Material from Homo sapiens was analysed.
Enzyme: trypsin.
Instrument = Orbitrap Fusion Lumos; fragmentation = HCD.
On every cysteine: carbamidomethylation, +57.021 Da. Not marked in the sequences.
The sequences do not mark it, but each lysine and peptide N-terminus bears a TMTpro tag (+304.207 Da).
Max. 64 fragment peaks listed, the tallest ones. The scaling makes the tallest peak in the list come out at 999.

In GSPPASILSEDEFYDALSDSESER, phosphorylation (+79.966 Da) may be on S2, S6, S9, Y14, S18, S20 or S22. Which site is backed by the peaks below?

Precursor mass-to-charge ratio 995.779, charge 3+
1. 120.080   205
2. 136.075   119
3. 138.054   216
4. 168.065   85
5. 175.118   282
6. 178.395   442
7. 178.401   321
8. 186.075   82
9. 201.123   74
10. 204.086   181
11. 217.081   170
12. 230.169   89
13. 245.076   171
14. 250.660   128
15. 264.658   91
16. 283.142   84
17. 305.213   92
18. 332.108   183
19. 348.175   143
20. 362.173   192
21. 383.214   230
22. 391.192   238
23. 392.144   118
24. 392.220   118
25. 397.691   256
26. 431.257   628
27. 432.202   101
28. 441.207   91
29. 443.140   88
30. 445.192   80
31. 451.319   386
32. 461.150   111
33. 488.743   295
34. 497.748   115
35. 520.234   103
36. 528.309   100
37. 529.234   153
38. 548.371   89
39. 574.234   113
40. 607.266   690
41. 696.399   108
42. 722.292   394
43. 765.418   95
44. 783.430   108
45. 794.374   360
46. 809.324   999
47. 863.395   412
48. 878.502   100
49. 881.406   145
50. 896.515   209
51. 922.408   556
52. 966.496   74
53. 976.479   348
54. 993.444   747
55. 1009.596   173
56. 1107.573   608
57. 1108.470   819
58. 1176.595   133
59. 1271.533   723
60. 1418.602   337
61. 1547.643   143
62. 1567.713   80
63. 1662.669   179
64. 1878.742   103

Position of the modification: S2. Written out: GS(ph)PPASILSEDEFYDALSDSESER. The site that agrees with b2+ at 529.234 and b5+ at 794.374 is S2 and not S6. Modification at S2 explains b2+ at 529.234, b5+ at 794.374 and b8+ at 1107.573; modification at S9 does not. b5+ at 794.374, b8+ at 1107.573 and y11+ at 1271.533 will fit S2 but will not fit Y14.

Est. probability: 99%
Fragment matches: 175.118 y1+; 391.192 y3+; 520.234 y4+; 607.266 y5+; 722.292 y6+; 809.324 y7+; 922.408 y8+; 993.444 y9+; 1108.470 y10+; 1271.533 y11+; 1418.602 y12+; 1547.643 y13+; 1662.669 y14+; 1878.742 y16+; 529.234 b2+; 794.374 b5+; 881.406 b6+; 1107.573 b8+; 1567.713 b12+; 431.257 b2-H3PO4+; 528.309 b3-H3PO4+; 696.399 b5-H3PO4+; 783.430 b6-H3PO4+; 863.395 b6-H2O+; 896.515 b7-H3PO4+; 976.479 b7-H2O+; 1009.596 b8-H3PO4+; 1176.595 b9-H2O+; 201.123 internal SI; 217.081 internal SE; 245.076 internal ED; 332.108 internal SED; 392.144 internal DEF; 445.192 internal LSED; 461.150 internal SEDE; 120.080 F immonium; 136.075 Y immonium; 305.213 whole tag